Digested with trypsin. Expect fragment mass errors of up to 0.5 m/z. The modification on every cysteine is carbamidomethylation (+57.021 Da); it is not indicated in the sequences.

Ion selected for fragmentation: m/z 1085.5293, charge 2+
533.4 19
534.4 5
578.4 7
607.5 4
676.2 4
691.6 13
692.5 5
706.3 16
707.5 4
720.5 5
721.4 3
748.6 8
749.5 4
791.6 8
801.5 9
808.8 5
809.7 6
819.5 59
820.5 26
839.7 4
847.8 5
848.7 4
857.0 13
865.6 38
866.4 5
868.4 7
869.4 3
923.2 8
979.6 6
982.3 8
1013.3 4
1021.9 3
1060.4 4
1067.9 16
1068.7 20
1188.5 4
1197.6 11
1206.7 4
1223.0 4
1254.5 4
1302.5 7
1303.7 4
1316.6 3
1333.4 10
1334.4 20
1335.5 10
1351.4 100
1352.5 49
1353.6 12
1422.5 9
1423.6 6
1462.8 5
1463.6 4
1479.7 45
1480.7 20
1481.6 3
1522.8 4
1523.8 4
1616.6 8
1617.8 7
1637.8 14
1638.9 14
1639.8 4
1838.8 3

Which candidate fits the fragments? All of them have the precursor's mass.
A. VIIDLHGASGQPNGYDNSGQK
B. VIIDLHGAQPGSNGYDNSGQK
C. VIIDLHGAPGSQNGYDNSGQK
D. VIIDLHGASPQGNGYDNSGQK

It is C, VIIDLHGAPGSQNGYDNSGQK. A count of matched b and y ions gives 20 for A, 20 for B, 23 for C and 20 for D.

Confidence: very strong
Assigned peaks: 533.4 [y5]; 534.4 [y5 13C]; 691.6 [b6]; 692.5 [b6 13C]; 720.5 [a7]; 748.6 [b7]; 749.5 [b7 13C]; 791.6 [a8]; 801.5 [b8-H2O]; 808.8 [y16^2]; 819.5 [b8]; 820.5 [b8 13C]; 865.6 [y17^2]; 868.4 [y8]; 869.4 [y8 13C]; 923.2 [y18^2]; 979.6 [y19^2]; 982.3 [y9]; 1060.4 [b11]; 1188.5 [b12]; 1197.6 [y11]; 1254.5 [y12]; 1302.5 [b13]; 1303.7 [b13 13C]; 1351.4 [y13]; 1352.5 [y13 13C]; 1422.5 [y14]; 1423.6 [y14 13C]; 1462.8 [y15-NH3]; 1463.6 [y15-NH3 13C]; 1479.7 [y15]; 1480.7 [y15 13C]; 1522.8 [b15]; 1523.8 [b15 13C]; 1616.6 [y16]; 1617.8 [y16 13C]; 1637.8 [b16]; 1638.9 [b16 13C]; 1838.8 [b18]